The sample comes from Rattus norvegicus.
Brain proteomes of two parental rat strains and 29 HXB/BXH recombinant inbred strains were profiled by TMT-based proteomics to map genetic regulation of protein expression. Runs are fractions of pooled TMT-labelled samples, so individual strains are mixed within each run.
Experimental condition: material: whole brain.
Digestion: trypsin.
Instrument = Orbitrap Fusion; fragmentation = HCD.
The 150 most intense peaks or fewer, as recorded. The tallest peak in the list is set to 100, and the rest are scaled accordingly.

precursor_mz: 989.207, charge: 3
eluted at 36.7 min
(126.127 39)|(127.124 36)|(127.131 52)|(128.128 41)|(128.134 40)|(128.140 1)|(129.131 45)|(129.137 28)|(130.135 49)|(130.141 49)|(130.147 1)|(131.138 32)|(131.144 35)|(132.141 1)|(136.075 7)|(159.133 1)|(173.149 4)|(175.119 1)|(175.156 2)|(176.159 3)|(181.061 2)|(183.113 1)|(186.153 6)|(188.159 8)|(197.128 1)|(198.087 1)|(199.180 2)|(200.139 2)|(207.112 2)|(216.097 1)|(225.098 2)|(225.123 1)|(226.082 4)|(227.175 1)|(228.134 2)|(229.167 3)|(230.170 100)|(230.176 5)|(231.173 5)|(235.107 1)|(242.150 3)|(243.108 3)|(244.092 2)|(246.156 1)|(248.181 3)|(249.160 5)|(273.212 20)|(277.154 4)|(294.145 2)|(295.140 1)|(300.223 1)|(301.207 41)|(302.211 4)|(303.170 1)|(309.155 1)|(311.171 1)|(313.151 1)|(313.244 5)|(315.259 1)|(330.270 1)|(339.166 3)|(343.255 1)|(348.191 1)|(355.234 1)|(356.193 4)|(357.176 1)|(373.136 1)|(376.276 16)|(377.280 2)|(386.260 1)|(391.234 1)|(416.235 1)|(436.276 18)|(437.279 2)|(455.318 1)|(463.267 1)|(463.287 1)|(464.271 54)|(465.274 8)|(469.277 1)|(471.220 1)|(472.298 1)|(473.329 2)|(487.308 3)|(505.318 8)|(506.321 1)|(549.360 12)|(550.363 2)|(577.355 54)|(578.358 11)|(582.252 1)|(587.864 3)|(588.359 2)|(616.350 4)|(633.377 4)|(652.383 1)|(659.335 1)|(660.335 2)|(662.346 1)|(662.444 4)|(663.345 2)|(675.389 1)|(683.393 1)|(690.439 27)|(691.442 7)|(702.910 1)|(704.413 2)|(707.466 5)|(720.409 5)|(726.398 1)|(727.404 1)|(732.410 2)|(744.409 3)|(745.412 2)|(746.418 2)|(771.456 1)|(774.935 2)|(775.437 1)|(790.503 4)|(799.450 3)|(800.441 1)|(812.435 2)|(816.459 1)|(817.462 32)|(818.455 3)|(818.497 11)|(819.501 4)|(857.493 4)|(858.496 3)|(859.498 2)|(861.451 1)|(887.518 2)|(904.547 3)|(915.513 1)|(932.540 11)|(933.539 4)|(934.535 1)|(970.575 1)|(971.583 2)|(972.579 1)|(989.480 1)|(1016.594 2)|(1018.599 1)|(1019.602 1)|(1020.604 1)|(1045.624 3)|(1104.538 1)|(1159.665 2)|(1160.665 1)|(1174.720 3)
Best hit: [+229.1629]-AYLLQNLNEEGSTEK[+229.1629]PSQEK[+229.1629] (0.99)
Molecular formula: C121[13C]12H216N29[15N]3O43
Calculated mass: 2964.6013 Da
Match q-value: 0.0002
Order not fixed by the main ion series: G11-S12
Marked peaks:
* 230.17 = cleaved tag
* 577.36 = b3
* 464.27 = b2
* 127.13 = reporter ion
* 130.14 = reporter ion
* 130.14 = reporter ion
* 129.13 = reporter ion
* 301.21 = b1
* 128.13 = reporter ion
* 128.13 = reporter ion
* 126.13 = reporter ion
* 127.12 = reporter ion
* 131.14 = reporter ion
* 131.14 = reporter ion
* 817.46 = y5
* 129.14 = reporter ion
* 690.44 = b4
* 273.21 = a1
* 436.28 = a2
* 376.28 = y1
* 549.36 = a3
* 818.50 = b5
* 932.54 = b6
* 578.36 = b3 isotope
* 505.32 = y2
* 465.27 = b2 isotope
* 136.08 = immonium Y
* 691.44 = b4 isotope
* 231.17 = cleaved tag isotope
* 720.41 = y4
* 249.16 = int. YL-CO
* 933.54 = b6 isotope
* 226.08 = int. NE-H2O
* 819.50 = b5 isotope
* 662.44 = a4
* 633.38 = y3
* 790.50 = a5
* 277.15 = int. YL
* 356.19 = int. LQN
* 302.21 = b1 isotope
* 616.35 = y3-NH3
* 587.86 = y6^2
* 242.15 = int. LQ
* 1045.62 = b7
* 487.31 = y2-H2O
* 339.17 = int. LNE-H2O
* 243.11 = int. QN
* 1174.72 = y6
* 799.45 = y5-H2O
* 904.55 = a6
* 228.13 = int. NL
* 244.09 = int. NE
* 550.36 = a3 isotope
* 774.94 = y10^2
* 437.28 = a2 isotope
* 588.36 = int. TEK[+229.1629]
* 200.14 = int. NL-CO
* 1159.67 = b8
* 377.28 = y1 isotope
* 199.18 = int. LL-CO
* 455.32 = int. K[+229.1629]P
* 313.15 = int. PSQ
* 373.14 = int. NEE
* 702.91 = y8^2
* 915.51 = b6-NH3
* 652.38 = y7^2
* 132.14 = reporter ion isotope
* 216.10 = int. SQ
* 295.14 = int. PSQ-H2O
* 675.39 = int. STEK[+229.1629]
* 130.15 = reporter ion
* 506.32 = y2 isotope
* 198.09 = int. SQ-H2O
* 357.18 = int. LNE
* 355.23 = int. LLQ
* 471.22 = int. NLNE
* 469.28 = int. LLQN
* 1160.67 = b8 isotope
* 775.44 = y10^2 isotope
* 128.14 = reporter ion
* 934.54 = b6 2nd isotope
* 227.18 = int. LL
* 800.44 = y5-NH3